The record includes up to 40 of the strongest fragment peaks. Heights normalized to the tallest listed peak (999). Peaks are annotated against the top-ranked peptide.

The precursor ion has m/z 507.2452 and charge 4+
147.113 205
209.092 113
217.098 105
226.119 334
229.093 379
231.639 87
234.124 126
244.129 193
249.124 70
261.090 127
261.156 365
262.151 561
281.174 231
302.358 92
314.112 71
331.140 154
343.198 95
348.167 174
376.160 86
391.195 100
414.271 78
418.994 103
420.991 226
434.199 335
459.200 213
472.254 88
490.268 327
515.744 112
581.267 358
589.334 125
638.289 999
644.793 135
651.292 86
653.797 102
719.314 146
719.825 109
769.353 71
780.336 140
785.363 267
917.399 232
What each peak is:
mz,ion
147.113,y1 +K
261.156,y2 +N
651.292,y5 +C[Carbamidomethyl]MV
780.336,y6 +E
917.399,y7 +H
459.200,y7 2+
515.744,y8 2+ +L
653.797,y10 2+ +EF
719.314,y11 2+ +M
391.195,b3 +FDK
490.268,b4 +V
589.334,b5 +V
244.129,y2-NH3
343.198,y3-NH3
644.793,y10-H2O 2+
472.254,b4-H2O
Candidate sequences:
* FDKVVMEFLHEC[Carbamidomethyl]MVNK (very high, 99%)
Chemical formula: C90H140N22O25S3; Precursor mass error: -0.3 ppm; Share of listed intensity explained: 34%; Backbone bonds with an ion: 10 of 15; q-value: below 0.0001; Protein match: DBIRD complex subunit ZNF326 (ZNF326, Q5BKZ1); Position in protein: 349-364; Residues the ladder does not order: F1-K3, E7-F8, C12-V14
Likely also present: GGNFGFGDSR/2 at m/z 507.22, with b3 229.093, y2 262.151, b4 376.160, y4 434.199, y5 581.267, y6 638.289

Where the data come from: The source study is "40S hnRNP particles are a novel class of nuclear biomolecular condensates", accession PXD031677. Organism of origin: Homo sapiens. Proteins were digested with trypsin.